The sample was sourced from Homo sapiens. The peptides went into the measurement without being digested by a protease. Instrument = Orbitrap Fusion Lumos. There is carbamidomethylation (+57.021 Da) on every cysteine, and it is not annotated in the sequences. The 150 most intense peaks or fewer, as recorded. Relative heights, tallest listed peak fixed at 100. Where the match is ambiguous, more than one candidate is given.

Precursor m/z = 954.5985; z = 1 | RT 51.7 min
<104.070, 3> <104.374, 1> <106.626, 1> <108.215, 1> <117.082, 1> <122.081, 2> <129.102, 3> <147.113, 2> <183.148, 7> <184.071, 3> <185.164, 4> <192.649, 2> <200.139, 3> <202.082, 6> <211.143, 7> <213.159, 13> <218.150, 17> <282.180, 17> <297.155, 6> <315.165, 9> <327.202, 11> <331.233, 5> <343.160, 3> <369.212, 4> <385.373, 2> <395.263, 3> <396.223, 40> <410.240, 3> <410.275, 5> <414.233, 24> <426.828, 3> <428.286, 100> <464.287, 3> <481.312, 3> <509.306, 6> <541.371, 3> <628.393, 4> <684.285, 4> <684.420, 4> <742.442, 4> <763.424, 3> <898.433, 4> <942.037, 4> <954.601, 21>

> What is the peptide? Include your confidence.
VINSIPLAK
Probability: 99%

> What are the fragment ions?
  129.102 y1-H2O
  147.113 y1
  183.148 int. IP-CO
  184.071 int. NS-H2O
  185.164 a2
  200.139 y2-H2O
  202.082 int. NS
  211.143 int. IP
  213.159 b2
  218.150 y2
  282.180 int. PLA
  297.155 int. INS-H2O
  315.165 int. INS
  327.202 b3
  331.233 y3
  395.263 int. IPLA
  396.223 b4-H2O
  410.275 y4-H2O
  414.233 b4
  428.286 y4
  509.306 b5-H2O
  541.371 y5
  742.442 y7
  954.601 parent

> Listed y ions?
y1, y2, y3, y4, y5 and y7.

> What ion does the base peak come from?
The peak at m/z 428.286 is assigned to y4, which represents the last 4 residues (PLAK), charge 1+.

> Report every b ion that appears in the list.
b2, b3 and b4.

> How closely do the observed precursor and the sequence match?
The mass error is +0.3 ppm, as the calculated m/z is 954.5982.